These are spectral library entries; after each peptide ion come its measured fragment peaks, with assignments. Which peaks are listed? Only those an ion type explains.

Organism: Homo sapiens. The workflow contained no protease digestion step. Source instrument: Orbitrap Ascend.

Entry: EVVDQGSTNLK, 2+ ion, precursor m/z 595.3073
201.124, 52.4 a(2)
211.107, 6.3 b(2)-H2O
229.119, 19.6 b(2)
310.176, 6.9 y(6) 2+
472.740, 5.7 y(9)-NH3 2+
475.290, 6.9 y(4)
481.252, 6.0 y(9) 2+
562.322, 9.9 y(5)
619.342, 55.1 y(6)
730.376, 21.7 y(7)-NH3
747.404, 18.4 y(7)
862.429, 100.0 y(8)
961.497, 72.9 y(9)
Reliability: almost certain, 99%

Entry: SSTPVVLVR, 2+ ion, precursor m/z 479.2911
147.076, 2.0 a(2)
175.072, 2.5 b(2)
175.119, 4.3 y(1)
258.109, 4.9 b(3)-H2O
274.187, 2.0 y(2)
296.197, 1.7 internal PVV
387.272, 5.9 y(3)
486.341, 23.8 y(4)
585.409, 12.0 y(5)
682.461, 100.0 y(6)
765.499, 26.2 y(7)-H2O
783.511, 10.3 y(7)
Reliability: almost certain, 99%

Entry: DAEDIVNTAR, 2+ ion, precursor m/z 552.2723
159.077, 78.2 a(2)
175.119, 14.8 y(1)
187.072, 23.4 b(2)
347.203, 15.9 y(3)
431.141, 23.5 b(4)
461.249, 40.0 y(4)
560.317, 100.0 y(5)
673.401, 27.9 y(6)
788.429, 72.2 y(7)
917.471, 28.5 y(8)
Reliability: almost certain, 99%

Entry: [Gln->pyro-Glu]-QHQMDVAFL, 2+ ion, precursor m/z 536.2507
120.081, 100.0 imm(F)
132.102, 22.8 y(1)
279.171, 30.3 y(2)
377.155, 11.8 b(3)
623.224, 62.7 b(5)
722.297, 67.7 b(6)
793.330, 92.4 b(7)
Reliability: almost certain, 99%